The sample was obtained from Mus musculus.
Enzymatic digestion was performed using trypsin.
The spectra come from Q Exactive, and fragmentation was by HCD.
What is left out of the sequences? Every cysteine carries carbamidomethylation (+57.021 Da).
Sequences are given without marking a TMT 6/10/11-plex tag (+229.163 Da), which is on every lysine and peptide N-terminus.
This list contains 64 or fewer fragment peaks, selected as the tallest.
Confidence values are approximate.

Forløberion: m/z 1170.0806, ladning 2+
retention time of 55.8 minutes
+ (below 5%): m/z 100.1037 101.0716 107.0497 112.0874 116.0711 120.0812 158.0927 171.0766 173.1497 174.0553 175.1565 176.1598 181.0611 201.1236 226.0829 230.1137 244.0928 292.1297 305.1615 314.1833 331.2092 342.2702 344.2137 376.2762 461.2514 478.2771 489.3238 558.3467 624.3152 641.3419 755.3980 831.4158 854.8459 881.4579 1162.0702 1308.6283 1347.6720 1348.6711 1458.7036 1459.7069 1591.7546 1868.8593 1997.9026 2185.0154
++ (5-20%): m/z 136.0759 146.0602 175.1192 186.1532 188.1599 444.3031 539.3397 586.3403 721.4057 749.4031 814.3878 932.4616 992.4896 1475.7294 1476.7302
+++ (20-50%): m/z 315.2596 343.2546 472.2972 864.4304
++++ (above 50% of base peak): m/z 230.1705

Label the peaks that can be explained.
[(101.0716, "imm(Q)"), (112.0874, "imm(R-NH3)"), (120.0812, "imm(F)"), (136.0759, "imm(Y)"), (158.0927, "y1-NH3"), (175.1192, "y1"), (201.1236, "int. VT"), (226.0829, "int. EN-H2O"), (230.1137, "int. TQ"), (230.1705, "whole tag"), (244.0928, "int. EN"), (292.1297, "int. TW(+3.99)"), (314.1833, "y3-NH3"), (315.2596, "a1"), (331.2092, "y3"), (343.2546, "b1"), (444.3031, "a2"), (461.2514, "y4-NH3"), (472.2972, "b2"), (478.2771, "y4"), (558.3467, "a3"), (586.3403, "b3"), (624.3152, "y5-NH3"), (641.3419, "y5"), (721.4057, "a4"), (749.4031, "b4"), (814.3878, "y6-NH3"), (831.4158, "y6"), (864.4304, "b5"), (932.4616, "y7"), (992.4896, "b6"), (1308.6283, "b9"), (1347.6720, "y11"), (1348.6711, "y11 isotope"), (1458.7036, "y12-NH3"), (1459.7069, "y12-NH3 isotope"), (1475.7294, "y12"), (1476.7302, "y12 isotope")]

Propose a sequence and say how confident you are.
IENYDQSTQVTW(+3.99)YFGVR
Estimated confidence: fairly confident, 90%
Also possible: none close

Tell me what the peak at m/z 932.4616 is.
m/z 932.4616: y7, the last 7 residues (TWYFGVR), charge 1+.